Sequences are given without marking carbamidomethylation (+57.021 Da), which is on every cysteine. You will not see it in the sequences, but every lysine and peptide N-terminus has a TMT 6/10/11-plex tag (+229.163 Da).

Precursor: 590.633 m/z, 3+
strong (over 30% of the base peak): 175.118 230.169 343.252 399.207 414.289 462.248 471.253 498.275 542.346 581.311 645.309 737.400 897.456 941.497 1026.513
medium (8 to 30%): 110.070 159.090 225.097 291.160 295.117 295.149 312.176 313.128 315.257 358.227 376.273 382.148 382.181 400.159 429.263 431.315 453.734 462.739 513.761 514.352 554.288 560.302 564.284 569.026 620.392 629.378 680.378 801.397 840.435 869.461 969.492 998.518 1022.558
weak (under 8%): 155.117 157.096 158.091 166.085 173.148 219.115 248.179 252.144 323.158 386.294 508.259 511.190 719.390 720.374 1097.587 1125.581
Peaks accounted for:
m/z 175.12: y1 +R
m/z 312.18: y2 +H
m/z 399.21: y3 +S
m/z 498.28: y4 +V
m/z 645.31: y5 +M[Oxidation]
m/z 323.16: y5++
m/z 801.40: y7 +GV
m/z 343.25: b1 +L
m/z 414.29: b2 +A
m/z 542.35: b3 +Q
m/z 629.38: b4 +S
m/z 969.49: b7 +N[Ammonia-loss]GW
m/z 1026.51: b8 +G
m/z 1125.58: b9 +V
m/z 158.09: y1-NH3
m/z 295.15: y2-NH3
m/z 382.18: y3-NH3
m/z 581.31: y5-CH4SO
m/z 291.16: y5-CH4SO++
m/z 680.38: y6-CH4SO
m/z 737.40: y7-CH4SO
m/z 315.26: a1
m/z 386.29: a2
m/z 514.35: a3
m/z 941.50: a7
m/z 998.52: a8
m/z 1097.59: a9
m/z 157.10: int(GV)
m/z 225.10: int(SH)
m/z 110.07: imm H
m/z 159.09: imm W
m/z 230.17: intact tag
Matches:
1) LAQSN[Ammonia-loss]GWGVM[Oxidation]VSHR (prob. 70%)
2) something unlisted (prob. 30%)
Neutral mass: 1768.877 Da

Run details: Digestion protease: trypsin. Fragmentation type: HCD.